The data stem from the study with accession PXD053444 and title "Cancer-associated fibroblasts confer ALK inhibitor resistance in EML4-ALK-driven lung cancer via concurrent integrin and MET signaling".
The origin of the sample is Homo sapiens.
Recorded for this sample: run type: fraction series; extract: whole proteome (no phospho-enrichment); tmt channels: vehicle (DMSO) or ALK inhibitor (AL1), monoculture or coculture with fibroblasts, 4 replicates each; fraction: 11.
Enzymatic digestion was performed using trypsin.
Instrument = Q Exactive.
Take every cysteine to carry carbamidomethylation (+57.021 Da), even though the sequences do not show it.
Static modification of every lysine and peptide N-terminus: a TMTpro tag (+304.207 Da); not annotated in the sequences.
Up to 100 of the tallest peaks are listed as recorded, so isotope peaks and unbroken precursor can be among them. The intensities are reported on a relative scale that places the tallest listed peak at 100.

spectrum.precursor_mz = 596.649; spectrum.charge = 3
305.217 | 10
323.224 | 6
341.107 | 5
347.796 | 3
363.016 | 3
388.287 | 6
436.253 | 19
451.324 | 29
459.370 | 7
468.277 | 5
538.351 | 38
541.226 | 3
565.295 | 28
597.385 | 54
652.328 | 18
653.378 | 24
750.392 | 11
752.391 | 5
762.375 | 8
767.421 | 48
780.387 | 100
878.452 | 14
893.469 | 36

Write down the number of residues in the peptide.
Length: 10 residues.

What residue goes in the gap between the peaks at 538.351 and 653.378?
Delta = 115.027; match: aspartate (D) (residue mass 115.027).

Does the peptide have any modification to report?
No, none to report.

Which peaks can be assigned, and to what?
- 451.324: y(1)
- 538.351: y(2)
- 653.378: y(3)
- 767.421: y(4)
- 436.253: b(1)
- 565.295: b(2)
- 652.328: b(3)
- 780.387: b(4)
- 893.469: b(5)
- 750.392: y(4)-NH3
- 878.452: y(5)-NH3
- 762.375: b(4)-H2O
- 752.391: a(4)

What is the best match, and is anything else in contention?
MESQLQNDSK, strong

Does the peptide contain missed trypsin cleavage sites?
No missed cleavages.

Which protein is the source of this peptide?
Structural maintenance of chromosomes protein 4 (SMC4, Q9NTJ3), residues 779 to 788.